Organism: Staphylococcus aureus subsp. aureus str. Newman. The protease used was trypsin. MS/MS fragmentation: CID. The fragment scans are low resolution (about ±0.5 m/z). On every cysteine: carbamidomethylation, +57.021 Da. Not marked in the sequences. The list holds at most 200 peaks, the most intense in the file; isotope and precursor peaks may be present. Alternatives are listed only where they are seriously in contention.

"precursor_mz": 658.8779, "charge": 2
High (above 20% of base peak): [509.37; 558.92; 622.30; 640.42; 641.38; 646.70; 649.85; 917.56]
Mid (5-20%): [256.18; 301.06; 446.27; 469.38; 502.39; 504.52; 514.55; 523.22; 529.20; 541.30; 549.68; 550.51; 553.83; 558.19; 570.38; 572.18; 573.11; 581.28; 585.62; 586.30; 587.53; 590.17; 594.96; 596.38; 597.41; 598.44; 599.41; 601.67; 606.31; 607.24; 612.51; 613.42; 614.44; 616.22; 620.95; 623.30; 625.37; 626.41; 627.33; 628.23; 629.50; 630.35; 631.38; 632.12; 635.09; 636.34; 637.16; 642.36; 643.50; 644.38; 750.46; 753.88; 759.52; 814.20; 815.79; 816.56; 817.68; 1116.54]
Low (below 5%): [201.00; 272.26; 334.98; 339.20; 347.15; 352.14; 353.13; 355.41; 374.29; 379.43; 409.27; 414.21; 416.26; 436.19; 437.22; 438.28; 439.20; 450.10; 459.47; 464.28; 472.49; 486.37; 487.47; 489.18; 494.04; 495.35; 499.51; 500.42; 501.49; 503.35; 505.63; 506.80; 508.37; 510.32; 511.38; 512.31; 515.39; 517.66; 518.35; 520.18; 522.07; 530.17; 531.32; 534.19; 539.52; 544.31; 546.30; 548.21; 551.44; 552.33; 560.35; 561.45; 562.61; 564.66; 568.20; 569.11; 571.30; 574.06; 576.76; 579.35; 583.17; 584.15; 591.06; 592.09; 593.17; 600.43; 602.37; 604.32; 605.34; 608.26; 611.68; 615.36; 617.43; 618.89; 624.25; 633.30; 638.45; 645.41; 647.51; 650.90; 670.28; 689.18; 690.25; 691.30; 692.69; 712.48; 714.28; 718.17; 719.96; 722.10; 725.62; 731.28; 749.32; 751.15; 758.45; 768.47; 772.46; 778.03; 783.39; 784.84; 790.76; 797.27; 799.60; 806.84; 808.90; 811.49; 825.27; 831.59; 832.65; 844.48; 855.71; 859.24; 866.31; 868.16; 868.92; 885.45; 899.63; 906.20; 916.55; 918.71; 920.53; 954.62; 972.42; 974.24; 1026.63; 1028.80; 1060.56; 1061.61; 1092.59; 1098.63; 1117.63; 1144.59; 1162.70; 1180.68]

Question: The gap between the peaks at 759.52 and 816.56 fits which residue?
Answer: The gap equals 57.04 and corresponds to glycine (G), which has a residue mass of 57.02.

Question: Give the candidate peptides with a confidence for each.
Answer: SIAQTGNK(+8.01)PGVTK(+8.01) - 98%

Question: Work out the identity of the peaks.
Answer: {"256.18": "y2", "272.26": "b3", "509.37": "y5", "510.32": "y5 isotope", "514.55": "y10-H2O++", "523.22": "y10++", "541.30": "b6-NH3", "558.19": "b6", "558.92": "y11++", "649.85": "precursor-H2O++", "759.52": "y7", "816.56": "y8", "817.68": "y8 isotope", "917.56": "y9", "918.71": "y9 isotope", "1116.54": "y11", "1117.63": "y11 isotope", "1162.70": "b12"}

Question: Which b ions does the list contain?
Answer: b3, b6 and b12.